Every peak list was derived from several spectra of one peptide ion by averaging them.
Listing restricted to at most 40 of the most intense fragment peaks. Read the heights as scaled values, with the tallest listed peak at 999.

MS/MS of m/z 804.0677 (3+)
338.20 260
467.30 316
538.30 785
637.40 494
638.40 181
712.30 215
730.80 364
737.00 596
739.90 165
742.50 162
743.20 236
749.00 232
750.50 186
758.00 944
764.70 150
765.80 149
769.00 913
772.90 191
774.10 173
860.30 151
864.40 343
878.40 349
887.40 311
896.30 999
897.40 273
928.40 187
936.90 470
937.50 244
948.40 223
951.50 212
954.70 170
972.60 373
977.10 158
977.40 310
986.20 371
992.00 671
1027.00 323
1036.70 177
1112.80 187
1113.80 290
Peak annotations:
mz,ion
758.00,y14^2
538.30,y4
637.40,y5
936.90,b19^2
972.60,b20^2
730.80,b14^2
878.40,b18-H2O^2 or b9-H2O
864.40,y8
467.30,y3
887.40,b18^2
1113.80,y21^2
338.20,y2
749.00,y14-H2O^2
951.50,y9
750.50,y6
638.40,y5 isotope
Rank 1: AIPELSDAVSQFNSSGGLVAEYR - probable, 90%
Explained intensity: 45%
Bond coverage: 9 of 22
Order not fixed by the main ion series: A1-I2, P3-V9, S10-S14, Y22-R23

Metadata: The sample derives from Schizosaccharomyces pombe. Fragmentation: CID. The fragment scans are low resolution (about ±0.5 m/z).